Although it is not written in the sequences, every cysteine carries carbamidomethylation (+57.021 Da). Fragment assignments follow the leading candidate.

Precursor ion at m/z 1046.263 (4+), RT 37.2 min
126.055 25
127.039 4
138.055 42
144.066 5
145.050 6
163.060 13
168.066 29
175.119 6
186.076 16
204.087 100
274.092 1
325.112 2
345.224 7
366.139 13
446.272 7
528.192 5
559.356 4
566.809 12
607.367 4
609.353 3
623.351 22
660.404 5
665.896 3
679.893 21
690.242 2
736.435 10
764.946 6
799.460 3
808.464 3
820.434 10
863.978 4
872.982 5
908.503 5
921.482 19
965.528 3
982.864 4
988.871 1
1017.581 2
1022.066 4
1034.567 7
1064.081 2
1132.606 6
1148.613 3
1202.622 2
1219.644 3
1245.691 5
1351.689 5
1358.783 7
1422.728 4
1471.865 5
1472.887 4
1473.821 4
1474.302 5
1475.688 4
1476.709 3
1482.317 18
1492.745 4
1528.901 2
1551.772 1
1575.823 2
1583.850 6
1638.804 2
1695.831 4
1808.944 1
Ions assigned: no ion series assigned
What it could be: no peptide assigned
Neutral mass: 4181.023 Da

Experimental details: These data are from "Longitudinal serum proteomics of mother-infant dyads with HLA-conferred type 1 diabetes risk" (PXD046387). Species of origin: Homo sapiens. Serum proteomes were profiled longitudinally in mother-infant dyads with HLA-conferred type 1 diabetes susceptibility, where infants were weaned to extensively hydrolyzed or regular infant formula. Maternal samples were taken in pregnancy, at delivery and postpartum, and infant samples from cord blood onward, to study feeding effects, dyad correlations and perinatal and age-related changes. Sample details: material: serum; clinical group: HLA-conferred type 1 diabetes risk; time: time of delivery. The proteins were cleaved with trypsin. These are HCD spectra acquired on Q Exactive HF.